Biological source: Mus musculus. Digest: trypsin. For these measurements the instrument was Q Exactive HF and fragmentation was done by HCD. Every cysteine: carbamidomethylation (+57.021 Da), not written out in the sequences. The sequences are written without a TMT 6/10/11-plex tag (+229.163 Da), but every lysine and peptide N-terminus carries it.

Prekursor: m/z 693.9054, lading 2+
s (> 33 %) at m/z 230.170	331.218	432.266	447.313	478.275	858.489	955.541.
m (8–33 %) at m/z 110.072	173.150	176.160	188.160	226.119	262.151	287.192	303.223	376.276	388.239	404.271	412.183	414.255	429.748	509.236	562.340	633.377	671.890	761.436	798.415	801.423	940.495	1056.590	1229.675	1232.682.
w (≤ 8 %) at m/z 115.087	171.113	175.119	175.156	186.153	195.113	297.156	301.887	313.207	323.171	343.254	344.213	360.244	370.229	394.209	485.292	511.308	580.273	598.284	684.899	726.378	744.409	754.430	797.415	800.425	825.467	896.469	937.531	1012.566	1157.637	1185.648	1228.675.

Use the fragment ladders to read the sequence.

With m/z 693.9054 and charge 2+, the precursor has a neutral mass of 1385.796 Da.

y series, read from the C-terminus, starting from water plus a proton (19.018):
y1 376.276: +357.258 = K(+229.16)
y2 447.313: +71.037 = A
y3 562.340: +115.027 = D
y4 633.377: +71.037 = A
y5 761.436: +128.059 = Q
y6 858.489: +97.053 = P
y7 955.541: +97.052 = P
y8 1056.590: +101.049 = T
MH+ minus the last y ion: 330.21 = T with the terminal +229.16

b-ion ladder, read starting at the N-terminus, from a single proton (1.007):
b1 331.218: +330.211 = T with the terminal +229.16
b2 432.266: +101.048 = T
b? 754.430: +322.164 = a gap (residues unknown)
b? 825.467: +71.037 = A
b? 940.495: +115.028 = D
MH+ - H2O - last b ion: 428.30 = a gap that fits A + K(+229.16) (order open)

TTPPQADAK, calculated mass 1385.792 Da, is the peptide that was matched.

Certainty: very strong, 99%
What each peak is:
ion	m/z
y2	447.313
y7	955.541
intact tag	230.170
b2	432.266
b1	331.218
y6	858.489
y7++	478.275
y4	633.377
a2	404.271
y1	376.276
internal-PPQAD	509.236
a1	303.223
b7	940.495
y3	562.340
b2-H2O	414.255
y8	1056.590
y6++	429.748
y5	761.436
internal-PQ	226.119
internal-PQAD	412.183
y5-NH3	744.409
b5	754.430
internal-PPQA	394.209
internal-PPQ	323.171
internal-PPQADA	580.273
internal-PQA	297.156
y7-H2O	937.531
parent-H2O++	684.899
b6	825.467
internal-PP	195.113
b3-H2O	511.308